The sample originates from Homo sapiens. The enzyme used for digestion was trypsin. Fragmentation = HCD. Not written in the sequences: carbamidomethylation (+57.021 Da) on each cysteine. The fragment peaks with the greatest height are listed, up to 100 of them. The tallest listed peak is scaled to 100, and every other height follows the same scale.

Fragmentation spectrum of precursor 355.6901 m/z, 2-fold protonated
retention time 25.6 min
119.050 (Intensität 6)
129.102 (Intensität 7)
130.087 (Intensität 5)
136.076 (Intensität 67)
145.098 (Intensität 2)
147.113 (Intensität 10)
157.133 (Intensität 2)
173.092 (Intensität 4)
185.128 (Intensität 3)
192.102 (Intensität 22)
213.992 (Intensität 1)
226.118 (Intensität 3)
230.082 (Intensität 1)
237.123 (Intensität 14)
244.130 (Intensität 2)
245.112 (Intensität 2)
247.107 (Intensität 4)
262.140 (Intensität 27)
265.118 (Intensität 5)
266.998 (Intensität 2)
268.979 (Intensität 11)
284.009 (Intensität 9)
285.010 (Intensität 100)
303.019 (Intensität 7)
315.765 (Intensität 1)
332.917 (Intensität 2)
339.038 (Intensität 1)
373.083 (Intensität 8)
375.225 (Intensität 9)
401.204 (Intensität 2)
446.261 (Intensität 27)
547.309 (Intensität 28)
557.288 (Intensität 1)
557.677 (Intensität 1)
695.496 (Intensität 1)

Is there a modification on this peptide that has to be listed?
No.

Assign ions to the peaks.
129.102 [y1-H2O] | 130.087 [y1-NH3] | 136.076 [imm(Y)] | 145.098 [internal-TA-CO] | 147.113 [y1] | 157.133 [internal-AL-CO] | 173.092 [internal-TA] | 185.128 [internal-AL] | 237.123 [a2] | 244.130 [y2-H2O] | 245.112 [y2-NH3] | 247.107 [b2-H2O] | 262.140 [y2] | 265.118 [b2] | 375.225 [y3] | 401.204 [internal-TALD] | 446.261 [y4] | 547.309 [y5]

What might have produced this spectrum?
#1 YTALDK (99%)

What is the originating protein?
COP9 signalosome complex subunit 2 (COPS2, P61201), residues 421 to 426 (other genes whose proteins hold it: 1).